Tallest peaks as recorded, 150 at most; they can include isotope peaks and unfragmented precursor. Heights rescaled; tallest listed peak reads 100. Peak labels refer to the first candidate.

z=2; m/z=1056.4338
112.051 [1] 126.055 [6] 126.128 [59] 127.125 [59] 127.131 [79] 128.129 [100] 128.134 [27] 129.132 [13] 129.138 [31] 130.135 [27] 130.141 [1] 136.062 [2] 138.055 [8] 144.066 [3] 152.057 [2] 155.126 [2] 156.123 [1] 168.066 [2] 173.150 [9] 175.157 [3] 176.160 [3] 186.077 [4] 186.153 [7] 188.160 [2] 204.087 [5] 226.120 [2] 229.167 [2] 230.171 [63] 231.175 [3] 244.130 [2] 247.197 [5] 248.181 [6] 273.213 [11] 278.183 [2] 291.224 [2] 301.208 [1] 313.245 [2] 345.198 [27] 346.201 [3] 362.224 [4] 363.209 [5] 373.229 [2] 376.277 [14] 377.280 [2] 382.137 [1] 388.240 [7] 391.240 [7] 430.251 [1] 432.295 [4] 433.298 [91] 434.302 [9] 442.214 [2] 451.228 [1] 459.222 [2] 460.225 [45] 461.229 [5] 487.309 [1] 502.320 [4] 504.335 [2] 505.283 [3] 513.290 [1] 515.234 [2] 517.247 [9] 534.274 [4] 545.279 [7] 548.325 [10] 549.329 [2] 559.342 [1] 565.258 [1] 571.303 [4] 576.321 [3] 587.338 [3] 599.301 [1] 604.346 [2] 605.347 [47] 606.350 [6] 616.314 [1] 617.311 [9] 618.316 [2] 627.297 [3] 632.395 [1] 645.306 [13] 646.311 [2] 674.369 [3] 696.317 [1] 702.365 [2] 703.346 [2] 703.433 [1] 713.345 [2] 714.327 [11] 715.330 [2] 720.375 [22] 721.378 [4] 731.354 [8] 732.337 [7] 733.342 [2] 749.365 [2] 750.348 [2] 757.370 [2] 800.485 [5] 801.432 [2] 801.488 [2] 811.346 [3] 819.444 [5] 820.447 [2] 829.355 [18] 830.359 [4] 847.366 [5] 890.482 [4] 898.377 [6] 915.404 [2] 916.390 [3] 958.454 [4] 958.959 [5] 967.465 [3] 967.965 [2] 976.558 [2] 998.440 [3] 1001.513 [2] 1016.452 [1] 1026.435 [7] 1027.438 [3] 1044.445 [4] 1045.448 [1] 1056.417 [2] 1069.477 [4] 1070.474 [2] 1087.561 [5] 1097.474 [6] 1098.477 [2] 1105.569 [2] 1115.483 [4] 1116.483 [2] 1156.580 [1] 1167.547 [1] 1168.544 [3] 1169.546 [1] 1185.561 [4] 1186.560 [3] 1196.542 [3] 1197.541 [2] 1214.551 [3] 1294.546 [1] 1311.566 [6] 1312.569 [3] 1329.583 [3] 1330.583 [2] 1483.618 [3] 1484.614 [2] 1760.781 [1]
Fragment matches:
376.277 → y1+ +K[TMT6plex]
433.298 → y2+ +G
548.325 → y3+ +D
605.347 → y4+ +G
720.375 → y5+ +D
819.444 → y6+ +V
890.482 → y7+ +A
345.198 → b1+ +[TMT6plex]-D
460.225 → b2+ +D
517.247 → b3+ +G
645.306 → b4+ +Q
587.338 → y4-H2O+
702.365 → y5-H2O+
703.346 → y5-NH3+
801.432 → y6-H2O+
1001.513 → y8-NH3+
1087.561 → y9-H3PO4+
442.214 → b2-H2O+
627.297 → b4-H2O+
714.327 → b5-H3PO4+
829.355 → b6-H3PO4+
617.311 → a4+
230.171 → tag ion
126.128 → reporter ion
127.125 → reporter ion
127.131 → reporter ion
128.129 → reporter ion
128.134 → reporter ion
129.132 → reporter ion
129.138 → reporter ion
130.135 → reporter ion
130.141 → reporter ion
231.175 → tag ion isotope
346.201 → b1+ isotope
377.280 → y1+ isotope
434.302 → y2+ isotope
461.229 → b2+ isotope
549.329 → y3+ isotope
606.350 → y4+ isotope
618.316 → a4+ isotope
646.311 → b4+ isotope
715.330 → b5-H3PO4+ isotope
721.378 → y5+ isotope
820.447 → y6+ isotope
830.359 → b6-H3PO4+ isotope
Candidates, best first:
1) [TMT6plex]-DDGQS[Phospho]DS[Phospho]QAVDGDGK[TMT6plex]: 99%
Modifications: a TMT 6/10/11-plex tag on the N-terminus, phosphorylation on S5, phosphorylation on S7 and a TMT 6/10/11-plex tag on K15
Monoisotopic mass: 2110.8499 Da
Mass error: +1.5 ppm
Explained intensity: 72%
Protein: Chromogranin-A (Chga, P26339)
Species: Mus musculus
Precursor neutral mass: 2110.853 Da
Stretches of unproven order: S5-Q8

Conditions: Species: Mus musculus. Recorded for this sample: strain: C57BL/6J; material: pancreatic islets.